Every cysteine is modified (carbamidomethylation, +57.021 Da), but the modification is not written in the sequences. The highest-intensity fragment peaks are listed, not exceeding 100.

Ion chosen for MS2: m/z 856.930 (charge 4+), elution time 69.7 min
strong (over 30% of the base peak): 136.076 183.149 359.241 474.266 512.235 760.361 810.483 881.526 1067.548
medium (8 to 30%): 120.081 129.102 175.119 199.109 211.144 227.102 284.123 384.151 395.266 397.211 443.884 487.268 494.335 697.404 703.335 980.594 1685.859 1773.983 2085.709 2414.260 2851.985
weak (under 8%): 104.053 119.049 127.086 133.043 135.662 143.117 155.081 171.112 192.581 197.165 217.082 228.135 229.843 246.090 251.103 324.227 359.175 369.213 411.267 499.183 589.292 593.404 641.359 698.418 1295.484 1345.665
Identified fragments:
175.119	y(1)+
359.241	y(3)+
474.266	y(4)+
589.292	y(5)+
703.335	y(6)+
760.361	y(7)+
1067.548	y(10)+
487.268	b(4)+
697.404	b(6)+
810.483	b(7)+
881.526	b(8)+
980.594	b(9)+
127.086	PG-CO internal
143.117	AV-CO internal
155.081	PG internal
171.112	AV internal
183.149	IP-CO internal
199.109	PE-CO internal
211.144	IP internal
217.082	DT internal
227.102	PE internal
228.135	NI internal
246.090	MN internal
284.123	PEG internal
324.227	IPI internal
359.175	MNI internal
384.151	PGND internal
395.266	PIIA internal
494.335	PIIAV internal
512.235	PEGID internal
593.404	PIIAVV internal
104.053	Imm-M
133.043	Imm-C(cam)
136.076	Imm-Y
Proposed peptide: KMNIPIIAVVDTNCNPEGIDYPIPGNDDAIR
How sure: fairly confident
Close rivals: none found
Elemental formula: C148H238N40O49S2
Calculated monoisotopic mass: 3423.6803 Da
Matched intensity: 81%
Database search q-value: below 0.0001
From protein: Small ribosomal subunit protein uS2 (rpsB, A0A0B7GX46)

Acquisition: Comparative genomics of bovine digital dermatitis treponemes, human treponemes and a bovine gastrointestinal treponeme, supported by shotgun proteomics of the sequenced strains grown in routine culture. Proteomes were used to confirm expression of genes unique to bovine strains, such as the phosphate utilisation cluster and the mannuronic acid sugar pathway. Conditions of this sample: material: cell pellet. The proteins had been digested by trypsin. Recorded on Q Exactive.